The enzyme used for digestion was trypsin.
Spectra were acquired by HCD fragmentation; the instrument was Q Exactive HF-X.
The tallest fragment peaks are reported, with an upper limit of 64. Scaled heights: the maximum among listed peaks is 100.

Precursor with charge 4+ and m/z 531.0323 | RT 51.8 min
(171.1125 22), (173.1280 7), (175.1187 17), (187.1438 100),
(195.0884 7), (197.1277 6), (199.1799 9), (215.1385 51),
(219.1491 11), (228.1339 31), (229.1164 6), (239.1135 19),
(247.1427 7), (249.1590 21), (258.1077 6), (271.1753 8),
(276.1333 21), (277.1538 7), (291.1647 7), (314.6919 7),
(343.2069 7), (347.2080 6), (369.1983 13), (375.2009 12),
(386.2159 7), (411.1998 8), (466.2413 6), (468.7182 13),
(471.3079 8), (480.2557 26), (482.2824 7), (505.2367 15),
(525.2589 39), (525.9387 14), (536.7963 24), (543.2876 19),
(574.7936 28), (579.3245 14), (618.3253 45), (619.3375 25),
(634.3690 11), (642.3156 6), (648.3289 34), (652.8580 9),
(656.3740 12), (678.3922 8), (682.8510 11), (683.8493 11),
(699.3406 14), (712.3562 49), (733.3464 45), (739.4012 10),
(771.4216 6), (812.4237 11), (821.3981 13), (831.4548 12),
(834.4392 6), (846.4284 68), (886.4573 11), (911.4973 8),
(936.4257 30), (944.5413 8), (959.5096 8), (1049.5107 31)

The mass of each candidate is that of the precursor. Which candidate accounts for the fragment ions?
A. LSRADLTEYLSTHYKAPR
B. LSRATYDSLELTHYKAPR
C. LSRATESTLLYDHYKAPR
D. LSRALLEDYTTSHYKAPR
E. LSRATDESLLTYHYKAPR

It's A: LSRADLTEYLSTHYKAPR. How many b and y ions match? 16 for A, 6 for B, 14 for C, 9 for D and 7 for E.

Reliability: 99%
Fragment annotation: 618.3253 y10 2+ | 525.2589 b9 2+ | 1049.5107 b9 | 480.2557 y8 2+ | 536.7963 y9 2+ | 543.2876 b5 | 175.1187 y1 | 656.3740 b6 | 634.3690 y5 | 886.4573 b8 | 682.8510 y11 2+ | 739.4012 b7-H2O | 959.5096 y8 | 471.3079 y4 | 343.2069 y3 | 386.2159 y6 2+ | 173.1280 a2 | 771.4216 y6